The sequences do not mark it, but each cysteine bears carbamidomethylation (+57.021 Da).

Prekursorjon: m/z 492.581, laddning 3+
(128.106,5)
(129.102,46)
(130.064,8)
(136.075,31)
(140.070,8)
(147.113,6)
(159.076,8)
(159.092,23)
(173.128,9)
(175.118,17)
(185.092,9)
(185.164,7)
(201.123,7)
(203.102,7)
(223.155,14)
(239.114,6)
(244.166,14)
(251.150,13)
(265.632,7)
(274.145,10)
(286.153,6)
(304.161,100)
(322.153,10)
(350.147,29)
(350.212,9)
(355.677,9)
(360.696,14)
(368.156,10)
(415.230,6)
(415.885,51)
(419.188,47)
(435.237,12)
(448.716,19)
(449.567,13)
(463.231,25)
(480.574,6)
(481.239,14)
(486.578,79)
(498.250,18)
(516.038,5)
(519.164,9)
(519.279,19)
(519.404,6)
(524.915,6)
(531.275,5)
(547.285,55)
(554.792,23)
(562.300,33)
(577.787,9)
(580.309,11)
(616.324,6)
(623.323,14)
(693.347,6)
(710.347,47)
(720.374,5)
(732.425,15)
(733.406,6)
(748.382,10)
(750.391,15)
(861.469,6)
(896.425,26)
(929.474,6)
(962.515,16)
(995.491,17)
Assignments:
- Y immonium, 136.08
- W immonium, 159.09
- y1+, 175.12
- a2+, 203.10
- HI-CO internal, 223.16
- TH internal, 239.11
- HI internal, 251.15
- y4-NH3++, 265.63
- y4++, 274.15
- y2-H2O+, 286.15
- y2+, 304.16
- b3-H2O+, 350.15
- y5++, 355.68
- b3+, 368.16
- y9+++, 415.89
- y3+, 419.19
- y6++, 448.72
- y10+++, 449.57
- b4-H2O+, 463.23
- b4+, 481.24
- p-H2O+++, 486.58
- y7++, 498.25
- y4+, 547.29
- y8++, 554.79
- b5-H2O+, 562.30
- b9-H2O++, 577.79
- b5+, 580.31
- y9++, 623.32
- y5+, 710.35
- b6-H2O+, 748.38
- y6+, 896.43
- y7+, 995.49
Call: ETHIVWYKDER
How sure: confident
Mods: none
Elemental formula: C67H98N18O20
Intensity explained: 71%
Bonds covered: 10 of 10
Organism: Mus musculus
Measured neutral mass: 1474.721 Da
Residues whose order the peaks leave open: none

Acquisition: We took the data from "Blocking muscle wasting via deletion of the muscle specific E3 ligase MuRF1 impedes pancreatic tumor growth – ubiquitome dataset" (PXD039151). Species: Mus musculus. Sample conditions: material: tibialis anterior muscle (pooled); extract: diGly (K-ε-GG) ubiquitin remnant peptide enrichment. Digestion: trypsin. Acquired on Orbitrap Fusion Lumos with HCD.